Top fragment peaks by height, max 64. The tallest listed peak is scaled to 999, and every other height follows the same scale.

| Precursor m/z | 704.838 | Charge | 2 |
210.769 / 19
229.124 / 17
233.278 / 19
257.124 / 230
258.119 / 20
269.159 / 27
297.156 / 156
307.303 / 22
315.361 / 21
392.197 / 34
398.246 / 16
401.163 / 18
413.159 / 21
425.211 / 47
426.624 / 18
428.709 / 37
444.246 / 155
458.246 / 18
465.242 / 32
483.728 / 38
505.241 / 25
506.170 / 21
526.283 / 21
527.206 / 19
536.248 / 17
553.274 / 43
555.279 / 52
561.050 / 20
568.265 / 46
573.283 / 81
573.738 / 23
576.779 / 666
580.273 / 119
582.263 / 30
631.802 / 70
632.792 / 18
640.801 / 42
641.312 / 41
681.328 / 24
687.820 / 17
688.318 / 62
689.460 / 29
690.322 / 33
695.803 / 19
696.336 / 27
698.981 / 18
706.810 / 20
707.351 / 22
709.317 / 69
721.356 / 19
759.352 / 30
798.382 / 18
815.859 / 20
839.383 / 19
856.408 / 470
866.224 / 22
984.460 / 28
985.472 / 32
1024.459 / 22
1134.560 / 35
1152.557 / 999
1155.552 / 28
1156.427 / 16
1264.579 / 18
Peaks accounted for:
444.246  y4
573.283  y5 +E
688.318  y6 +D
759.352  y7 +A
856.408  y8 +P
428.709  y8(2+)
984.460  y9 +Q
1152.557  y11 +PA
576.779  y11(2+)
640.801  y12(2+) +Q
257.124  b2 +[+57.0215]-AQ
425.211  b4 +PA
553.274  b5 +Q
721.356  b7 +PA
555.279  y5-H2O
839.383  y8-NH3
483.728  y9-H2O(2+)
1134.560  y11-H2O
568.265  y11-NH3(2+)
631.802  y12-H2O(2+)
536.248  b5-NH3
696.336  parent-NH3(2+)
297.156  internal-QPA
465.242  internal-PAQPA
580.273  internal-PAQPAD
Top hit: [+57.0215]-AQPAQPADEPAEK
ID confidence: probable
Mods: carbamidomethylation on the N-terminus | Chemical formula: C59H93N17O23 | Theoretical neutral mass: 1407.6630 Da | Bonds covered: 8 of 12 | Species: Homo sapiens | Neutral mass: 1407.661 Da | Residues the ladder does not order: P3-A4, P10-K13

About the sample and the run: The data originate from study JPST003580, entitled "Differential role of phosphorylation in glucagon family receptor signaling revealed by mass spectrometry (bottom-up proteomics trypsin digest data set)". The sample material stems from Homo sapiens. Recorded for this sample: strain: FreeStyle 293-F; material: cells; treatment: GIP (1-42); dose: 1 µM; time: 10 min. The sample was digested using trypsin.